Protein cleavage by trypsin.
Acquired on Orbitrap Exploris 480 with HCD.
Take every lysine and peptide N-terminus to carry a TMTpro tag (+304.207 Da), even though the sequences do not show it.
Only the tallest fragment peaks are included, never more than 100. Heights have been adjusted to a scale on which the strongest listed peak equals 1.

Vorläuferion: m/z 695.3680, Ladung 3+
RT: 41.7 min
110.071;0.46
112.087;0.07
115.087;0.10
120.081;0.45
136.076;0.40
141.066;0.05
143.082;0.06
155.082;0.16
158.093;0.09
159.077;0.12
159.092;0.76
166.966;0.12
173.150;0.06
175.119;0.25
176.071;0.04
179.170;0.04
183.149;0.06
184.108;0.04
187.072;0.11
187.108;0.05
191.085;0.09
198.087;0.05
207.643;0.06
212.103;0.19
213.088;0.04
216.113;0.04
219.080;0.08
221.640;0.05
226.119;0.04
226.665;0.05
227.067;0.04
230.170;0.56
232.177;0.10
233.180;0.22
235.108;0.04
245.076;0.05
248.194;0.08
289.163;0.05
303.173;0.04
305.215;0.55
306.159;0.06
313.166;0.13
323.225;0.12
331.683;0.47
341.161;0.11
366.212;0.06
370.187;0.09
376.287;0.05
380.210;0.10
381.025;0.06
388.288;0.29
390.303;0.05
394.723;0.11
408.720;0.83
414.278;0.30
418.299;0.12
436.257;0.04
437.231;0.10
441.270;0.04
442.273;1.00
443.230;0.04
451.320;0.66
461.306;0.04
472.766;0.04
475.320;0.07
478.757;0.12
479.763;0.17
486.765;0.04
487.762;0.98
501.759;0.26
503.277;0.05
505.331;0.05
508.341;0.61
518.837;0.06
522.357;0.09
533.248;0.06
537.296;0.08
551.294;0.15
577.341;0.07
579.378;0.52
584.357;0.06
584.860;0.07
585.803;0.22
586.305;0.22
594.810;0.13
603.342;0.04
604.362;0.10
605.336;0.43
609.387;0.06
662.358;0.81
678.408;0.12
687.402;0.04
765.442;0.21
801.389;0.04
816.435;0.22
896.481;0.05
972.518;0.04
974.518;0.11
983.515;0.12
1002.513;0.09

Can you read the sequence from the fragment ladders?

Precursor (3+) at m/z 695.3680: neutral mass 2083.082 Da.

y-ion ladder, read starting at the C-terminus, from H2O plus a proton (19.018):
y1 451.320: +432.302 = K(+304.21)
y2 508.341: +57.021 = G
y3 579.378: +71.037 = A
y? 765.442: +186.064 = a gap consistent with W, or A + D, or E + G
y? 896.481: +131.039 = M
y? 983.515: +87.034 = S
Last y ion to MH+: 1100.57 = residues not identified by this step

Stepping through the b ions from the N-terminus, beginning from a proton (1.007):
b1 442.273: +441.266 = H with the terminal +304.21
b2 605.336: +163.063 = Y
b3 662.358: +57.022 = G
b5 816.435: +154.077 = a gap consistent with G + P
b6 1002.513: +186.078 = W

Across the two ladders, b 1002.513 to the complement of y 983.515: 99.07 = V

Putting the steps together: HYG<gap 154.077>WVSM<gap 186.064>AGK. This is not a full sequence.

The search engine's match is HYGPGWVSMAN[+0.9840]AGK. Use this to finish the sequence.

PG weighs 154.074, for the gap of 154.077.
AN[+0.9840] weighs 186.064, for the gap of 186.064.
Whole peptide: calculated 2083.081 Da, measured 2083.082.

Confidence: 0.98
Matched peaks: 110.071 = imm H | 136.076 = imm Y | 155.082 = internal-GP | 159.077 = internal-AN[+0.9840]-CO | 159.092 = imm W | 187.072 = internal-AN[+0.9840] | 187.108 = internal-VS | 191.085 = internal-SM-CO | 212.103 = internal-GPG | 219.080 = internal-SM | 221.640 = b1++ | 303.173 = b2++ | 305.215 = tag ion | 331.683 = b3++ | 341.161 = internal-PGW | 380.210 = b4++ | 408.720 = b5++ | 414.278 = a1 | 442.273 = b1 | 451.320 = y1 | 501.759 = b6++ | 508.341 = y2 | 551.294 = b7++ | 577.341 = a2 | 579.378 = y3 | 585.803 = b8-H2O++ | 586.305 = b8-H2O++ iso1 | 594.810 = b8++ | 605.336 = b2 | 662.358 = b3 | 765.442 = y5 | 816.435 = b5 | 896.481 = y6 | 974.518 = a6 | 983.515 = y7 | 1002.513 = b6